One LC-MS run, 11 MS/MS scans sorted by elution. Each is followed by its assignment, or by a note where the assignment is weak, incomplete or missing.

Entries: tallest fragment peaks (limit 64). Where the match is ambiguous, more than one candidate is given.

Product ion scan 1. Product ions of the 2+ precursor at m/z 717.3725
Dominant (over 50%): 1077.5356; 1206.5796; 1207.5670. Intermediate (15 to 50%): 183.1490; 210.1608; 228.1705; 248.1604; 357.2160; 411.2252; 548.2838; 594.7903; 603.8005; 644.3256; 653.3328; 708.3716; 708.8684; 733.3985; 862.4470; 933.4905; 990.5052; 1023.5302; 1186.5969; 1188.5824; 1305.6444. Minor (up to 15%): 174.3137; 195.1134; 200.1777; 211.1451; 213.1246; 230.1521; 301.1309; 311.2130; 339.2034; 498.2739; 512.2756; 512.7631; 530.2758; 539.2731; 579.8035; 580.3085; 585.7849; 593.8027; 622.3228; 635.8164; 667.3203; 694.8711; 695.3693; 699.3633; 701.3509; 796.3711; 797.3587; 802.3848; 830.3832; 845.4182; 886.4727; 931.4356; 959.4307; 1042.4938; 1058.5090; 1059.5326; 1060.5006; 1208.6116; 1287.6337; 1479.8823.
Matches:
1) KVESGAEK(cam)HYTK (very likely)
Share of listed intensity explained: 74%
Precursor neutral mass: 1432.730 Da
Identified fragments: 200.1777 a2, 210.1608 b2-H2O, 211.1451 b2-NH3, 228.1705 b2, 230.1521 y2-H2O, 248.1604 y2, 301.1309 HY internal, 339.2034 b3-H2O, 357.2160 b3, 411.2252 y3, 512.2756 b9 2+, 530.2758 y4-H2O, 539.2731 y9 2+, 548.2838 y4, 593.8027 b10 2+, 594.7903 y10-H2O 2+, 603.8005 y10 2+, 635.8164 b11-NH3 2+, 644.3256 b11 2+, 653.3328 y11 2+, 701.3509 b7, 708.3716 precursor-H2O 2+, 708.8684 precursor-NH3 2+, 733.3985 y5, 845.4182 y6-NH3, 862.4470 y6, 886.4727 b8, 933.4905 y7, 990.5052 y8, 1023.5302 b9, 1059.5326 y9-H2O, 1060.5006 y9-NH3, 1077.5356 y9, 1186.5969 b10, 1188.5824 y10-H2O, 1206.5796 y10, 1287.6337 b11, 1305.6444 y11

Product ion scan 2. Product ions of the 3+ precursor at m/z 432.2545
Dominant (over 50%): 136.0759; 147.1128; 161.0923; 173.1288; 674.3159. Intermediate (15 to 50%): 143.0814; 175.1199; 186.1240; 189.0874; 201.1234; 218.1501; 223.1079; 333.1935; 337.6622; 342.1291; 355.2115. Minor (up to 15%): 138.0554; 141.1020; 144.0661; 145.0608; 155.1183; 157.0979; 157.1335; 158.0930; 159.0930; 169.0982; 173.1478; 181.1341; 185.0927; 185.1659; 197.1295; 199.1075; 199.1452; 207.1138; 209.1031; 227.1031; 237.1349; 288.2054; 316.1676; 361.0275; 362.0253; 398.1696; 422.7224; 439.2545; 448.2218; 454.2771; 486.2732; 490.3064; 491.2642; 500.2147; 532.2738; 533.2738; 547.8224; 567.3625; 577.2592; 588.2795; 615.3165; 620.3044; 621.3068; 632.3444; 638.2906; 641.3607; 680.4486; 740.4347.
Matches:
1) TVDNK(cam)LLVHAK (likely)
Precursor neutral mass: 1293.742 Da
Identified fragments: 147.1128 y1, 173.1288 a2, 201.1234 b2, 218.1501 y2, 355.2115 y3, 454.2771 y4, 490.3064 y8 2+, 547.8224 y9 2+, 567.3625 y5, 615.3165 b5, 680.4486 y6

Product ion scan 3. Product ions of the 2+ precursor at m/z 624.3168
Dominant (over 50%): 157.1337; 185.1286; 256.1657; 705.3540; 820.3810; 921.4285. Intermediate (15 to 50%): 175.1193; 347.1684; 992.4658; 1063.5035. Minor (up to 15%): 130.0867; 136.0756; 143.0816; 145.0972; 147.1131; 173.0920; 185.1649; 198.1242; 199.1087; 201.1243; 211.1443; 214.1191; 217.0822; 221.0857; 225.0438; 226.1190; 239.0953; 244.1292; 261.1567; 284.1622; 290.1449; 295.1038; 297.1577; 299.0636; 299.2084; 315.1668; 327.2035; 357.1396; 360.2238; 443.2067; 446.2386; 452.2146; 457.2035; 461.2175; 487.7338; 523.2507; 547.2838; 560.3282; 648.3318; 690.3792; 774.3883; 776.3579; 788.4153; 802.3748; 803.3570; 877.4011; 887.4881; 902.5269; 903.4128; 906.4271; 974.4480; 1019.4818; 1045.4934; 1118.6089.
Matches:
1) AIAATN(deam)GTTVGDR (near certain)
Share of listed intensity explained: 84%
Precursor neutral mass: 1246.619 Da
Identified fragments: 143.0816 AA internal, 145.0972 AT-CO internal, 157.1337 a2, 173.0920 AT internal, 175.1193 y1, 185.1286 b2, 201.1243 TV internal, 217.0822 TN(deam) internal, 226.1190 AAT-H2O internal, 244.1292 AAT internal, 256.1657 b3, 290.1449 y2, 299.2084 a4, 327.2035 b4, 347.1684 y3, 446.2386 y4, 452.2146 y9-H2O 2+, 461.2175 y9 2+, 487.7338 y10-H2O 2+, 523.2507 y11-H2O 2+, 547.2838 y5, 648.3318 y6, 705.3540 y7, 802.3748 y8-H2O, 803.3570 y8-NH3, 820.3810 y8, 903.4128 y9-H2O, 921.4285 y9, 974.4480 y10-H2O, 992.4658 y10, 1045.4934 y11-H2O, 1063.5035 y11

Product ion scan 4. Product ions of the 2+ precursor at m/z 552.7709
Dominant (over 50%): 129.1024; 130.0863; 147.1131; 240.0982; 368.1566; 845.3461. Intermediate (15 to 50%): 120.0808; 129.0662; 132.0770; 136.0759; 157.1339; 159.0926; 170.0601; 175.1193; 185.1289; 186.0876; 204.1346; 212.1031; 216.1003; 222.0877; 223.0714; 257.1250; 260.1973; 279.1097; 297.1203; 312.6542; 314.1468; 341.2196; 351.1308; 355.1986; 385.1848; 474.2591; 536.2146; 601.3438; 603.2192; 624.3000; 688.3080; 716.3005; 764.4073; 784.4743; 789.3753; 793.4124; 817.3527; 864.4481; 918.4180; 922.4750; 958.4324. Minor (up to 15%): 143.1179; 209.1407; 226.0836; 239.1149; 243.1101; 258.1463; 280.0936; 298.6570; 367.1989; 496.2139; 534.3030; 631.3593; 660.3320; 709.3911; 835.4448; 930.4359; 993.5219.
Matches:
1) (ac)-DREC(cam)IELK (likely)
Precursor neutral mass: 1103.527 Da
Identified fragments: 129.1024 y1-H2O, 130.0863 y1-NH3, 147.1131 y1, 260.1973 y2, 297.1203 b2-NH3, 314.1468 b2, 603.2192 b4, 688.3080 a5, 716.3005 b5, 817.3527 a6, 845.3461 b6, 930.4359 a7, 958.4324 b7

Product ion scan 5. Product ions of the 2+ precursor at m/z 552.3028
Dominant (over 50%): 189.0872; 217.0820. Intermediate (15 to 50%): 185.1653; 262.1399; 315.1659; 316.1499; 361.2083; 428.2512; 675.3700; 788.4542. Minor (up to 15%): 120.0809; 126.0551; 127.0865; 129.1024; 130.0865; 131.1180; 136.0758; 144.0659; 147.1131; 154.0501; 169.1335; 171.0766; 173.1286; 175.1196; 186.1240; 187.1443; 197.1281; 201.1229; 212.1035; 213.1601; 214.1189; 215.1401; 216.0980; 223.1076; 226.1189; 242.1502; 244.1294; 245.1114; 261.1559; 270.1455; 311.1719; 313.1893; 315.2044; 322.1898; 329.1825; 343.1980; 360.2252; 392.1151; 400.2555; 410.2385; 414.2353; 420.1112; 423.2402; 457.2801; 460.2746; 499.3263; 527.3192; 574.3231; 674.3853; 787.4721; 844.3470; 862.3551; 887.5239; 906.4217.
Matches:
1) SEVITNVVN(deam)K (very likely)
Share of listed intensity explained: 74%
Precursor neutral mass: 1102.591 Da
Identified fragments: 129.1024 y1-H2O, 130.0865 y1-NH3, 147.1131 y1, 185.1653 VI-CO internal, 186.1240 NV-CO internal, 187.1443 IT-CO internal, 189.0872 a2, 197.1281 IT-H2O internal, 213.1601 VI internal, 214.1189 NV internal, 215.1401 IT internal, 216.0980 TN internal, 217.0820 b2, 244.1294 y2-H2O, 245.1114 y2-NH3, 262.1399 y2, 313.1893 NVV internal, 315.1659 TNV internal, 316.1499 b3, 329.1825 y6-H2O 2+, 343.1980 y3-H2O, 361.2083 y3, 414.2353 TNVV internal, 428.2512 VITN internal, 460.2746 y4, 574.3231 y5, 675.3700 y6, 788.4542 y7, 887.5239 y8

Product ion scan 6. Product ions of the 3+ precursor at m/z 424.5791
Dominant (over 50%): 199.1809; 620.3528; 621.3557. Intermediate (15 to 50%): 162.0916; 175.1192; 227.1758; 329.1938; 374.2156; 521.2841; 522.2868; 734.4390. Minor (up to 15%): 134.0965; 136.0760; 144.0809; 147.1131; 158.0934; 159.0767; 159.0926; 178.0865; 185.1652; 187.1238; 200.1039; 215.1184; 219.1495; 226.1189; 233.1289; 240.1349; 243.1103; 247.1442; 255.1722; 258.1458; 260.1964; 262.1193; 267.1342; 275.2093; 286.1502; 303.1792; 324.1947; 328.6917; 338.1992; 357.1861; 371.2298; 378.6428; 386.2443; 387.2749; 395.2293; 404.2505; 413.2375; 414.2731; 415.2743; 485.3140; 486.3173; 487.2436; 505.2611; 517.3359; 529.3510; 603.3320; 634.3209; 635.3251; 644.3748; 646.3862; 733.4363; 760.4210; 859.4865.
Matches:
1) (ac)-LVSAVNEIEKK (long shot)
Precursor neutral mass: 1270.715 Da
Identified fragments: 147.1131 y1, 227.1758 a2, 255.1722 b2, 275.2093 y2, 324.1947 b3-H2O, 386.2443 y3-H2O, 395.2293 b4-H2O, 404.2505 y3, 413.2375 b4, 517.3359 y4, 646.3862 y5, 760.4210 y6, 859.4865 y7

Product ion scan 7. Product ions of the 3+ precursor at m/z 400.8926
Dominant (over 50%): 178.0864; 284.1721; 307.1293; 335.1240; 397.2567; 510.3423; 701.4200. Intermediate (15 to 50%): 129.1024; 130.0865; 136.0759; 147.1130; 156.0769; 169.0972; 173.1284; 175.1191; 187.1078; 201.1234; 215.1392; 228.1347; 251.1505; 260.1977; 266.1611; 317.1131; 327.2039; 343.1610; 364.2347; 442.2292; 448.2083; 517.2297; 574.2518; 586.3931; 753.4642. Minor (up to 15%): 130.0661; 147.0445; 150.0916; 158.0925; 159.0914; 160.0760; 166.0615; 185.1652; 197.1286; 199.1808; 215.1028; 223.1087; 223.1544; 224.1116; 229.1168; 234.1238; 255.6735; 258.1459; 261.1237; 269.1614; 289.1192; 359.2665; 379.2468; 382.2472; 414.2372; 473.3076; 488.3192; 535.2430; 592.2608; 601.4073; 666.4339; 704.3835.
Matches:
1) (ac)-YELSGVLLHK (very likely)
Share of listed intensity explained: 63%
Precursor neutral mass: 1199.656 Da
Identified fragments: 129.1024 y1-H2O, 130.0865 y1-NH3, 136.0759 imm. Y, 147.1130 y1, 173.1284 LS-CO internal, 178.0864 a1, 201.1234 LS internal, 223.1544 LH-CO internal, 251.1505 LH internal, 255.6735 y4 2+, 258.1459 LSG internal, 266.1611 y2-H2O, 284.1721 y2, 307.1293 a2, 317.1131 b2-H2O, 335.1240 b2, 364.2347 LLH internal, 379.2468 y3-H2O, 397.2567 y3, 448.2083 b3, 510.3423 y4, 517.2297 b4-H2O, 535.2430 b4, 574.2518 b5-H2O, 592.2608 b5, 666.4339 y6, 753.4642 y7

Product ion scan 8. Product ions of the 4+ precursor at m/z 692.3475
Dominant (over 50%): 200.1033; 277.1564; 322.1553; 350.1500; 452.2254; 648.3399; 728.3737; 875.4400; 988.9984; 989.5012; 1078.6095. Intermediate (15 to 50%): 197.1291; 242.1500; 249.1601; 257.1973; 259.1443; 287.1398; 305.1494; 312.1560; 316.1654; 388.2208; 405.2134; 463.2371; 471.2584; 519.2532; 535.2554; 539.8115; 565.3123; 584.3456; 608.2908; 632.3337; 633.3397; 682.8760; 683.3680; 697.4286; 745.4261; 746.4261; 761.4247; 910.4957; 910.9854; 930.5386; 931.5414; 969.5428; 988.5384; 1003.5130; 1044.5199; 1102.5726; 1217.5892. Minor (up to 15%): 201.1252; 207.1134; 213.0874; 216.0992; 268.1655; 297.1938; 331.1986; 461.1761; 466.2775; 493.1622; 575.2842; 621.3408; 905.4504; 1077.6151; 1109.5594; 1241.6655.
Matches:
1) AQWYLQPAK(cam)YDKDNLFYIYNR (long shot)
2) AQWYLQPAKYDK(cam)DNLFYIYNR (long shot)
Positional isomers that this scan does not fully resolve.
Precursor neutral mass: 2765.361 Da
Identified fragments (top candidate): 200.1033 b2, 405.2134 YLQ internal, 452.2254 y3, 463.2371 WYL internal, 471.2584 KDNL internal, 535.2554 AK(cam)YD internal, 565.3123 y4, 728.3737 y5, 875.4400 y6, 988.5384 y7, 988.9984 y15 2+, 989.5012 y15 2+ iso1, 1044.5199 y16-NH3 2+, 1102.5726 y8, 1109.5594 y17 2+, 1217.5892 y9

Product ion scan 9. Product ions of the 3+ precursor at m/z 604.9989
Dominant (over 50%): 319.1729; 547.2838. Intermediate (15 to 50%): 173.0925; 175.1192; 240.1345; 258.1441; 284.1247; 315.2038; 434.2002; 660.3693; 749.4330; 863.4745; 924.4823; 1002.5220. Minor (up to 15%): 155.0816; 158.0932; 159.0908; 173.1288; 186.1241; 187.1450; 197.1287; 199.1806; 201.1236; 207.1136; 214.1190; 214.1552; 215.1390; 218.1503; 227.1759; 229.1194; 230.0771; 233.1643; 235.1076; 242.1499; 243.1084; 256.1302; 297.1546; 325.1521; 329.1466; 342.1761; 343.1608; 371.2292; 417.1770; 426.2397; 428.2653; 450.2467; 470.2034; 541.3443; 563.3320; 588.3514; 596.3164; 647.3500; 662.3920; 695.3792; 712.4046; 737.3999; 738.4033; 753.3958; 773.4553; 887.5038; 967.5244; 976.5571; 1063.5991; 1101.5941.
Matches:
1) GSIIQNVVN(deam)NLIIDGSR (very likely)
2) GSIIQNVVNN(deam)LIIDGSR (long shot)
Positional isomers that this scan does not fully resolve.
Share of listed intensity explained: 59%
Precursor neutral mass: 1811.975 Da
Identified fragments (top candidate): 158.0932 y1-NH3, 173.1288 SI-CO internal, 175.1192 y1, 186.1241 NV-CO internal, 199.1806 II-CO internal, 201.1236 SI internal, 214.1190 NV internal, 214.1552 IQ-CO internal, 227.1759 II internal, 229.1194 ID internal, 230.0771 N(deam)N internal, 240.1345 b3-H2O, 242.1499 IQ internal, 243.1084 QN internal, 258.1441 b3, 319.1729 y3, 329.1466 VN(deam)N internal, 342.1761 QNV internal, 343.1608 N(deam)NL internal, 371.2292 b4, 417.1770 y4-NH3, 434.2002 y4, 547.2838 y5, 660.3693 y6, 695.3792 b7-NH3, 712.4046 b7, 773.4553 y7, 887.5038 y8, 1002.5220 y9, 1101.5941 y10

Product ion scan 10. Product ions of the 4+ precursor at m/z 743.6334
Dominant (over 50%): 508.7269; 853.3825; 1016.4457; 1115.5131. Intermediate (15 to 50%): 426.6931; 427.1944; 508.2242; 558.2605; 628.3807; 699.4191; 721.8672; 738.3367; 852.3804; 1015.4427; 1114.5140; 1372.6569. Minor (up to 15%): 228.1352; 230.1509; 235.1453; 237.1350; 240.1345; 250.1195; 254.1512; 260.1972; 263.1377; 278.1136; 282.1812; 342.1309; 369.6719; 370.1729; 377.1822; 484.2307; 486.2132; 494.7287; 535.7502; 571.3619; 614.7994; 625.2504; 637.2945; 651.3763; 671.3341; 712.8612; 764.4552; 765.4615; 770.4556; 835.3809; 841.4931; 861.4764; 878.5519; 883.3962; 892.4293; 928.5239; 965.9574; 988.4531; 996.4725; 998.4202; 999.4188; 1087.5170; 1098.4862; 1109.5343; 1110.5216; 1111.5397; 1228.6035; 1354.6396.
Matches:
1) RLM(ox)DQH(cam)FGLGLTPEDFLSAAAGPLVSR (long shot)
2) (cam)-RLM(ox)DQHFGLGLTPEDFLSAAAGPLVSR (long shot)
Positional isomers that this scan does not fully resolve.
Precursor neutral mass: 2970.504 Da
Identified fragments (top candidate): 571.3619 y5, 614.7994 b10 2+, 628.3807 y6, 699.4191 y7, 712.8612 b12-H2O 2+, 721.8672 b12 2+, 770.4556 y8, 841.4931 y9, 892.4293 b15 2+, 928.5239 y10, 965.9574 b16 2+, 1228.6035 b10

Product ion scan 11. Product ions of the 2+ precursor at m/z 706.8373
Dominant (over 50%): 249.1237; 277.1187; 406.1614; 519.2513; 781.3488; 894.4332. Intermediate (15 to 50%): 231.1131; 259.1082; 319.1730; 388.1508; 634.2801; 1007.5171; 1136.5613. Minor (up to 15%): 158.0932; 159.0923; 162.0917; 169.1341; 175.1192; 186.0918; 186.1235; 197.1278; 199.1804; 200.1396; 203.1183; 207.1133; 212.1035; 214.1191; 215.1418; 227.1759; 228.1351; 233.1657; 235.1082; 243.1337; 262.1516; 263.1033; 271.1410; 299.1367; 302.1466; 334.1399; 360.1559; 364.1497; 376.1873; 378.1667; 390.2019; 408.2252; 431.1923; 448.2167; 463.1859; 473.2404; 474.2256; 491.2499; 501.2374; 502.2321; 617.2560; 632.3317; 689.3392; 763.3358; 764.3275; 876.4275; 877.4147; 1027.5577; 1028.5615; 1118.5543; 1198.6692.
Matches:
1) (ac)-SFELLFDAEGSR (very likely)
Share of listed intensity explained: 87%
Precursor neutral mass: 1411.660 Da
Identified fragments: 158.0932 y1-NH3, 175.1192 y1, 199.1804 LL-CO internal, 227.1759 LL internal, 235.1082 FD-CO internal, 243.1337 EL internal, 249.1237 a2, 259.1082 b2-H2O, 262.1516 y2, 263.1033 FD internal, 277.1187 b2, 302.1466 y3-NH3, 319.1730 y3, 334.1399 FDA internal, 376.1873 LFD internal, 378.1667 a3, 388.1508 b3-H2O, 390.2019 FEL internal, 406.1614 b3, 431.1923 y4-NH3, 448.2167 y4, 463.1859 FDAE internal, 491.2499 a4, 501.2374 b4-H2O, 519.2513 b4, 617.2560 y6-NH3, 632.3317 b5, 634.2801 y6, 763.3358 y7-H2O, 764.3275 y7-NH3, 781.3488 y7, 877.4147 y8-NH3, 894.4332 b7, 1007.5171 y9, 1118.5543 y10-H2O, 1136.5613 y10

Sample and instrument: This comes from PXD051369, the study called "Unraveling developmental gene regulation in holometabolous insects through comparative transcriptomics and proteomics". Species sampled: Bombyx mori. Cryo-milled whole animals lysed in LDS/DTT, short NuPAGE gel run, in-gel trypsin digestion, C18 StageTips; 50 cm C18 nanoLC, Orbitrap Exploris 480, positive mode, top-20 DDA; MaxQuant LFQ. Recorded for this sample: material: whole animal; time: egg, freshly laid (white); stage: egg. Digest: trypsin. MS2 spectra: HCD, acquired on Orbitrap Exploris 480.